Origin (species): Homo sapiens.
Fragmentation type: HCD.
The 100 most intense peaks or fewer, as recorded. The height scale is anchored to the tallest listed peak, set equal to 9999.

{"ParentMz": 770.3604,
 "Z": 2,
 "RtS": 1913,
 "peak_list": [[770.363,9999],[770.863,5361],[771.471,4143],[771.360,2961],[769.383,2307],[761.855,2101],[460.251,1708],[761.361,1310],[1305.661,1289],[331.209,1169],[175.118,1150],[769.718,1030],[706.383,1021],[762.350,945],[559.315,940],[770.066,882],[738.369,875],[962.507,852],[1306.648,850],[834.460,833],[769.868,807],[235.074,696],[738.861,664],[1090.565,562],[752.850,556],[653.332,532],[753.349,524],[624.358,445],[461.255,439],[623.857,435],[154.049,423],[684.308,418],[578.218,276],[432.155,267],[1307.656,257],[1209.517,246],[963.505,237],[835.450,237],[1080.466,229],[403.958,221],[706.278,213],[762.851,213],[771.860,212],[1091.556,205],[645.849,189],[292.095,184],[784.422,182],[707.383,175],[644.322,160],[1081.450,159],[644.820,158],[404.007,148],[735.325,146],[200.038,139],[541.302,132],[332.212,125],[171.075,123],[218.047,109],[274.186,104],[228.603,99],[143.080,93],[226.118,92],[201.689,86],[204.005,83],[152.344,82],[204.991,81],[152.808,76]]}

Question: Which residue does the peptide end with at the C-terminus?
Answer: Arginine, i.e. R.

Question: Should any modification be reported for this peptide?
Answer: Yes, the peptide bears oxidation on M2.

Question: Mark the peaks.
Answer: 175.118 = y1 +R | 274.186 = y2 +V | 331.209 = y3 +G | 460.251 = y4 +E | 559.315 = y5 +V | 706.383 = y6 +F | 834.460 = y7 +Q | 962.507 = y8 +Q | 1090.565 = y9 +Q | 1305.661 = y12 +GGT | 653.332 = y12^2 | 235.074 = b2 +SM(ox) | 292.095 = b3 +G | 578.218 = b6 +GTQ | 706.278 = b7 +Q | 1080.466 = b10 +QFV | 1209.517 = b11 +E | 541.302 = y5-H2O | 644.322 = y12-H2O^2 | 171.075 = b2-CH4SO | 432.155 = b5-H2O | 761.361 = precursor-H2O^2 | 761.855 = precursor-NH3^2 | 770.363 = precursor^2 | 332.212 = y3+i | 461.255 = y4+i | 644.820 = y12-H2O^2+i | 707.383 = y6+i | 762.350 = precursor-NH3^2+i | 762.851 = precursor-NH3^2+2i | 770.863 = precursor^2+i | 771.360 = precursor^2+2i | 771.860 = precursor^2+3i | 963.505 = y8+i

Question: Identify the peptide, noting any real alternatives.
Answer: SM(ox)GGTQQQFVEGVR
Confidence: 99%

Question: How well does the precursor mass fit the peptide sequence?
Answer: The calculated m/z equals 770.3646; accordingly, the error equals -5.5 ppm.

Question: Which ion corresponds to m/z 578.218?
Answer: m/z 578.218 is assigned as b6, that is, the first 6 residues (SMGGTQ), charge 1+.